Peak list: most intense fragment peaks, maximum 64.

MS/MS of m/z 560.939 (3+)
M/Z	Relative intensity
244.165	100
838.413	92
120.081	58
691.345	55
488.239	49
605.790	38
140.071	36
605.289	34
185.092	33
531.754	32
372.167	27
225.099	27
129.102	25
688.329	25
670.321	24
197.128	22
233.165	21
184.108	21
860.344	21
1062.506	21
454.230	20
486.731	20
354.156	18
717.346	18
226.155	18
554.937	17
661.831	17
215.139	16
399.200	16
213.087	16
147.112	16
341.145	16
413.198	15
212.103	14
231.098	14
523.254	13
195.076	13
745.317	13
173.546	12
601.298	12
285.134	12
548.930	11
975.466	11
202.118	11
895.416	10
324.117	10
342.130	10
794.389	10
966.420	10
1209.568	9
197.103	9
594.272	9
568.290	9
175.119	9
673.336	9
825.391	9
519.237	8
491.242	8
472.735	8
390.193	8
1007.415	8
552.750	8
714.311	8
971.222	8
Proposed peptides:
- QTEIFSHFMTNTPK, probability 99%
Molecular formula: C75H113N19O23S
Theoretical neutral mass: 1679.7977 Da
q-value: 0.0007
Fragment ions: 147.112 y1, 244.165 y2, 691.345 y6, 838.413 y7, 975.466 y8, 488.239 y8 2+, 1062.506 y9, 531.754 y9 2+, 1209.568 y10, 605.289 y10 2+, 661.831 y11 2+, 129.102 y1-H2O, 226.155 y2-H2O, 673.336 y6-H2O, 717.346 y12-H2O 2+, 212.103 b2-H2O, 213.087 b2-NH3, 341.145 b3-H2O, 342.130 b3-NH3, 454.230 b4-H2O, 601.298 b5-H2O, 688.329 b6-H2O, 825.391 b7-H2O, 413.198 b7-H2O 2+, 486.731 b8-H2O 2+, 552.750 b9-NH3 2+, 202.118 a2, 554.937 precursor-H2O 3+, 197.103 internal SH-CO, 225.099 internal SH, 231.098 internal TE, 285.134 internal HF, 354.156 internal FSH-H2O, 372.167 internal FSH, 519.237 internal FSHF, 120.081 F immonium, 605.790 y10 2+ isotope

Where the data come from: Digestion: trypsin. Measurements were performed with Orbitrap Fusion as the instrument.